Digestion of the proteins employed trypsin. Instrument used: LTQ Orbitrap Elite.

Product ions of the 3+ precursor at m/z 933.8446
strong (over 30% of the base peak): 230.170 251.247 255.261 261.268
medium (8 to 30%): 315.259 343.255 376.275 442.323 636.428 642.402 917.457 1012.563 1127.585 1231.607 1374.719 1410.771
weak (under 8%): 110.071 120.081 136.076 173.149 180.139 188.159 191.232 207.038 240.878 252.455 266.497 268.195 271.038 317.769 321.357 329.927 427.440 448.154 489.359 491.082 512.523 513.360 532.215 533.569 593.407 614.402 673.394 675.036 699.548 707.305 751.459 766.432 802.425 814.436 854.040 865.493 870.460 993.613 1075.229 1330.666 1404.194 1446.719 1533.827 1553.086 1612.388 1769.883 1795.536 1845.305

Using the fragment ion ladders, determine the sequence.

For the precursor at m/z 933.8446 in charge state 3+, the neutral mass is 2798.512 Da.

y series read C-terminus first; origin at water plus a proton (19.018):
y1 376.275: +357.257 = K(+229.16)
y2 489.359: +113.084 = L/I
y3 636.428: +147.069 = F
y4 751.459: +115.031 = D
y5 865.493: +114.034 = N
y6 1012.563: +147.070 = F
y7 1127.585: +115.022 = D
y 1410.771: +283.186 = an unresolved gap
From the end of the y ladder to the whole peptide (MH+): 1388.75 = an unresolved gap

b ions read from the N-terminal end; the starting point is a proton (1.007):
b1 343.255: +342.248 = L/I with the terminal +229.16
b2 442.323: +99.068 = V
b3 513.360: +71.037 = A
b4 642.402: +129.042 = E
b5 802.425: +160.023 = C(+57.02)
b6 917.457: +115.032 = D

b 917.457 plus y 1410.771 differs from the neutral mass plus two protons by 472.30 = possibly D + K(+229.16)

That gives [+229.1629]-LVAEC[+57.0215]D<gap 472.30><gap 283.186>DFNDFLK[+229.1629]; these steps do not settle the rest. Read L as L or I.

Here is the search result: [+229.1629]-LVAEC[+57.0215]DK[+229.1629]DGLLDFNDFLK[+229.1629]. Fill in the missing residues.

K[+229.1629]D accounts for the 472.30 gap (calc. 472.285).
GLL accounts for the 283.186 gap (calc. 283.190).
The whole peptide comes to 2798.513 Da, against 2798.512 measured.

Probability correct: 0.99
Interpreted peaks: 376.275 (y1), 489.359 (y2), 636.428 (y3), 751.459 (y4), 865.493 (y5), 1012.563 (y6), 1127.585 (y7), 1410.771 (y10), 343.255 (b1), 442.323 (b2), 513.360 (b3), 642.402 (b4), 802.425 (b5), 917.457 (b6), 315.259 (a1), 614.402 (a4), 120.081 (F immonium), 230.170 (intact tag)